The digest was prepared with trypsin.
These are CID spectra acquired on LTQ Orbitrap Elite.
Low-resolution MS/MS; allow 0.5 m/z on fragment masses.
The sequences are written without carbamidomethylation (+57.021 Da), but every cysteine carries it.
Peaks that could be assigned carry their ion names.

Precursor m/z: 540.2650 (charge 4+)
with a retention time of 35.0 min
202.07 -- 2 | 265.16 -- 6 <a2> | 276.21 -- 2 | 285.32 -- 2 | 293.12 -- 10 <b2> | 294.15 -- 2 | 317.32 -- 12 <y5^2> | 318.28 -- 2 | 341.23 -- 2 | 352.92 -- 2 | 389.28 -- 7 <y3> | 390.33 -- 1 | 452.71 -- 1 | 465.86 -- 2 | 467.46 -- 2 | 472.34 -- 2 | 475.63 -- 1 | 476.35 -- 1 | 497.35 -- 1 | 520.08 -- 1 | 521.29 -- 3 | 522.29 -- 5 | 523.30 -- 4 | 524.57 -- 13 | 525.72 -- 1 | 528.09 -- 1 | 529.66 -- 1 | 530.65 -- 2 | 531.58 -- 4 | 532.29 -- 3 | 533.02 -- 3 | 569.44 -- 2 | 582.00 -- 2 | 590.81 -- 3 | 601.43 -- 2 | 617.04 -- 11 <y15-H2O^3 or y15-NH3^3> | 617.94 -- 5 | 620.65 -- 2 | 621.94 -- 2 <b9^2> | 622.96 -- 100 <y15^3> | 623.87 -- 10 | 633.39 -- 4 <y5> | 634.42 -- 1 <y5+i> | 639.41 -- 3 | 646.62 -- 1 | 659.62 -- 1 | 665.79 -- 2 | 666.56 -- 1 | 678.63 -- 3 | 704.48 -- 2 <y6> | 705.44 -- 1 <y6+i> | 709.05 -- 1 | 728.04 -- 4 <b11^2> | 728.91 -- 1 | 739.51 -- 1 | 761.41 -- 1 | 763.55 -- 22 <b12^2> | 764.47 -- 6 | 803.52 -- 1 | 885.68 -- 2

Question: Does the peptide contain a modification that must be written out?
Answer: Yes, this peptide has oxidation on M14.

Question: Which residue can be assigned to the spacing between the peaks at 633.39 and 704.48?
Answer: Here the gap is 71.09, a match for alanine (A) with its residue mass of 71.04.

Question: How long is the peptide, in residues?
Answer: Its length is 17 residues.

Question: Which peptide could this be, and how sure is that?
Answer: {"YEPERDEWHLVAPM(+15.99)LTR": "99%"}

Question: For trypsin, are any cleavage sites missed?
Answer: 1, after R5.

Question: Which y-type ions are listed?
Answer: y3, y5, y6 and y15.

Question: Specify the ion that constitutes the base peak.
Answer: It is y15^3 at m/z 622.96: the last 15 residues (PERDEWHLVAPMLTR), charge 3+.

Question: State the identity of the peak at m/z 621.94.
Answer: m/z 621.94 is assigned as b9^2, that is, the first 9 residues (YEPERDEWH), charge 2+.